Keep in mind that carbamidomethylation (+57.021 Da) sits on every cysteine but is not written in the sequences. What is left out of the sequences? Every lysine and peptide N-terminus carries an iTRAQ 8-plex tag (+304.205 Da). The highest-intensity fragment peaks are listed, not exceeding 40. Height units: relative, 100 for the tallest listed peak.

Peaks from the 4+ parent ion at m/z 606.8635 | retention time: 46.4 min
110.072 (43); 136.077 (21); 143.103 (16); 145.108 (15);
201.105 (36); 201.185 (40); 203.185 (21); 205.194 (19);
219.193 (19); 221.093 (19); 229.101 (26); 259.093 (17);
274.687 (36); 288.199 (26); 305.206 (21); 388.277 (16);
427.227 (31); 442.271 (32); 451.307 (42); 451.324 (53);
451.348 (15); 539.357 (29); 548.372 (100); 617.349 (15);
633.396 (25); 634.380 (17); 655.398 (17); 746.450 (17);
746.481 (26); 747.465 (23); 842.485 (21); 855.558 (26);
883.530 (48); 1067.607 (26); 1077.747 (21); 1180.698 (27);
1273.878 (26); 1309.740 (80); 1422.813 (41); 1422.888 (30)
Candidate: SVAAIHPSLEIPMLIPK (prob. 99%)
Modified residues: only the fixed ones
Formula: C98[13C]14H190N26[15N]2O28S
Bonds covered: 9 of 16
Species: Felis catus
Neutral mass: 2423.425 Da
Identified fragments:
451.32,y1
548.37,y2
274.69,y2^2
633.40,b4
746.48,b5
883.53,b6
442.27,b6^2
1067.61,b8
1180.70,b9
1309.74,b10
1422.81,b11
201.11,PM-CO internal
229.10,PM internal
110.07,immonium H

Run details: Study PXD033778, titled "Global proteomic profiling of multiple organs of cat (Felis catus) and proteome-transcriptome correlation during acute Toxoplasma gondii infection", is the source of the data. The biological source of the sample is Felis catus. Conditions of this sample: time: 7 days post-infection. Protease: trypsin. The mass spectrometer used for acquisition was TripleTOF 5600.